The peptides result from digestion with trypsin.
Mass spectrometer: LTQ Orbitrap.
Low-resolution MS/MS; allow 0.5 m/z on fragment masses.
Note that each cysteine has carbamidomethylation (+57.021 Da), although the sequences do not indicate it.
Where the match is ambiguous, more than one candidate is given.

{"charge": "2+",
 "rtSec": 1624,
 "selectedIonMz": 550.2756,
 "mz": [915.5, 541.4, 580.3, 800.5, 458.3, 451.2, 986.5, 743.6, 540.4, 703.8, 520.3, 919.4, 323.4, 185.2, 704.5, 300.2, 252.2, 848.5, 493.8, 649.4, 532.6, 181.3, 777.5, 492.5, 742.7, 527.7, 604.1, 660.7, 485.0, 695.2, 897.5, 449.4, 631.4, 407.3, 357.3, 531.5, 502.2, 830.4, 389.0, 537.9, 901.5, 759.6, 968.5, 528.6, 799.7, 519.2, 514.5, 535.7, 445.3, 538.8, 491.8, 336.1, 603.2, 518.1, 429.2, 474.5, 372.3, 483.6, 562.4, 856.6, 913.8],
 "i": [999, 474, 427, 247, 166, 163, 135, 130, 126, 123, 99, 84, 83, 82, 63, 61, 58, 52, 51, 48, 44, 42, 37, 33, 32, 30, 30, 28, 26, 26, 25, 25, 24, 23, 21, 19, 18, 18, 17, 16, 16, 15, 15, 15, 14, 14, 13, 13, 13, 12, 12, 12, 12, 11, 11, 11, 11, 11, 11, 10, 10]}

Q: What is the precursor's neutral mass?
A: 1098.537 Da, where the mass equals 2 times (m/z − 1.00728).

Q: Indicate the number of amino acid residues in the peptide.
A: 10 residues long.

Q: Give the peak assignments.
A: 915.5 (y8), 541.4 (precursor-H2O²⁺), 580.3 (y5), 800.5 (y7), 458.3 (y8²⁺), 451.2 (y4), 986.5 (y9), 743.6 (y6), 520.3 (b5), 919.4 (b9), 323.4 (y3), 185.2 (b2), 300.2 (b3), 252.2 (y2), 848.5 (b8), 493.8 (y9²⁺), 649.4 (b6), 181.3 (y1), 777.5 (b7), 897.5 (y8-H2O), 631.4 (b6-H2O), 357.3 (b4)

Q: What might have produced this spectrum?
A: IADGYEQAAR(+6.02) 99%

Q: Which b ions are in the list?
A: b2, b3, b4, b5, b6, b7, b8 and b9.